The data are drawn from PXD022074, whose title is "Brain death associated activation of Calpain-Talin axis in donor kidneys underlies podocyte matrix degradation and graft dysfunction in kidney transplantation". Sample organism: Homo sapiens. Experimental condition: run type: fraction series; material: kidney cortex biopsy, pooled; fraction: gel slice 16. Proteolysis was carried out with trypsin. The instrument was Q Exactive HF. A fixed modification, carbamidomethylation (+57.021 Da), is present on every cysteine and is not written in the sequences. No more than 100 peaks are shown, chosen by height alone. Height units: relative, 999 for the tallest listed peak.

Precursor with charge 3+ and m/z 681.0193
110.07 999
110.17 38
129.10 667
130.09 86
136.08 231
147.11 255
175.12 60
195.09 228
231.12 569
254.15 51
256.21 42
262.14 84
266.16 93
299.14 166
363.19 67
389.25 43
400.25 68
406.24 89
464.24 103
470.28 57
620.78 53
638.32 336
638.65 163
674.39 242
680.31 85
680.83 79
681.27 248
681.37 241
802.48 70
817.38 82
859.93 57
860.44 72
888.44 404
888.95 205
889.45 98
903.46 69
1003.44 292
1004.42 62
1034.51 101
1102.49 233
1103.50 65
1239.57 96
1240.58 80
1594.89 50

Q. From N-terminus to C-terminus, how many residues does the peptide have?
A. Residue count: 19.

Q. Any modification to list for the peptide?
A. Modifications to report: none.

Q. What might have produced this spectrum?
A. KHGPVGLLHVDAHTDTTDK - 0.99

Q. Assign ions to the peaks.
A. 147.11 y1; 262.14 y2; 363.19 y3; 464.24 y4; 817.38 y7; 1003.44 y9; 1102.49 y10; 1239.57 y11; 859.93 y16++; 888.44 y17++; 638.32 y18+++; 266.16 b2; 802.48 b8; 470.28 b9++; 129.10 y1-H2O; 130.09 y1-NH3; 195.09 internal HG; 254.15 internal GPV; 110.07 imm. H; 638.65 y18+++ iso1; 860.44 y16++ iso1; 888.95 y17++ iso1; 889.45 y17++ iso2; 1240.58 y11 iso1